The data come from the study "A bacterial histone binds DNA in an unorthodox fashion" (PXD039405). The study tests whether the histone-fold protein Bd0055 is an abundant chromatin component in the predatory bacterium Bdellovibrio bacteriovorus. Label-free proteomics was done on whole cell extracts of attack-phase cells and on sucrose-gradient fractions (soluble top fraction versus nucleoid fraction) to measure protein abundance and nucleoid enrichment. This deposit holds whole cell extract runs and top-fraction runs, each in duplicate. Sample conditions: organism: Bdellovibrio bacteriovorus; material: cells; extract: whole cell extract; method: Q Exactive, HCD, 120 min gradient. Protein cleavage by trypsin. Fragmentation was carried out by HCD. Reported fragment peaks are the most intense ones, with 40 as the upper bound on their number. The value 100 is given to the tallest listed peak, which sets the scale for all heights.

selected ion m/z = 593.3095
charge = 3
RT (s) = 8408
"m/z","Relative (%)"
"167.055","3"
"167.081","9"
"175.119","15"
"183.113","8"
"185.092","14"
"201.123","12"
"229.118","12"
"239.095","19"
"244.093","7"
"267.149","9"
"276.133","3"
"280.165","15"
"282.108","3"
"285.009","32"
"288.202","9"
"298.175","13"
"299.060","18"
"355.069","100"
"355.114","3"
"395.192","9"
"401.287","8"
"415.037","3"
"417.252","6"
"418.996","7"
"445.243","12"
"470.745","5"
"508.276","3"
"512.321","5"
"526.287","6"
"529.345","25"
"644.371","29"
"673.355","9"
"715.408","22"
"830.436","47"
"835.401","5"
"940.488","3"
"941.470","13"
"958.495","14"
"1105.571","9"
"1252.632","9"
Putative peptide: LDPSIFFQDADQLIR
Reliability: very strong, 99%
Other possibilities: -
Modified residues: none | Molecular formula: C81H124N20O25 | Error: +1.1 ppm | Share of listed intensity explained: 58% | Bonds covered: 11 of 14 | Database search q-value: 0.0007 | Protein: Penicillin-binding protein 1A (B9G79_17495, A0A1Z3NCN7) | Protein positions: 722-736 | Taxon: Bdellovibrio bacteriovorus | Precursor neutral mass: 1776.907 Da | Order not fixed by the main ion series: L1-D2, P3-I5
Labelled peaks:
167.081  PS-H2O internal
175.119  y_1
185.092  PS internal
201.123  a_2
229.118  b_2
244.093  QD internal
276.133  FQ internal
288.202  y_2
298.175  a_3
395.192  b_4-H2O
401.287  y_3
445.243  PSIF internal
470.745  y_8-H2O²⁺
508.276  b_5-H2O
512.321  y_4-NH3
526.287  b_5
529.345  y_4
644.371  y_5
673.355  b_6
715.408  y_6
830.436  y_7
940.488  y_8-H2O
941.470  y_8-NH3
958.495  y_8
1105.571  y_9
1252.632  y_10